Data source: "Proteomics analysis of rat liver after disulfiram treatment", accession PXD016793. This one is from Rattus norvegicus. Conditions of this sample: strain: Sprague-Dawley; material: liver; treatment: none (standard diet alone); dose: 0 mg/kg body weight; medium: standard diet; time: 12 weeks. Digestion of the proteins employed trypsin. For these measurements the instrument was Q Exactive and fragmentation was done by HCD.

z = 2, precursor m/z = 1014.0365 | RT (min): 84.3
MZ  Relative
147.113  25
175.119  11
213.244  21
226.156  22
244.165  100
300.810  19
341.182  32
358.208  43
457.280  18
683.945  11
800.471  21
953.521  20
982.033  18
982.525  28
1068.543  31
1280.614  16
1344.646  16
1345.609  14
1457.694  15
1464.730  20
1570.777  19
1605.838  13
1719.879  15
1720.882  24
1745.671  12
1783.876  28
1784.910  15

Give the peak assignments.
147.113 is y1; 226.156 is y2-H2O; 244.165 is y2; 341.182 is y3-NH3; 358.208 is y3; 457.280 is y4; 953.521 is b8; 982.033 is p-CH4SO^2; 1068.543 is b9; 1280.614 is b11-CH4SO; 1344.646 is b11; 1457.694 is b12; 1570.777 is b13; 1783.876 is b15

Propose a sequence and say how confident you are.
* RLQEQNAIDM[Oxidation]EIIVNPK (near certain)

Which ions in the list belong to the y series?
y1, y2, y3 and y4.

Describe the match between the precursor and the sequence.
The mass error is +3.3 ppm, as the calculated m/z is 1014.0331.

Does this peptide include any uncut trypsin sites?
The missed-cleavage count is 1, with no cut after R1.

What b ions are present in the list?
b8, b9, b11, b12, b13 and b15.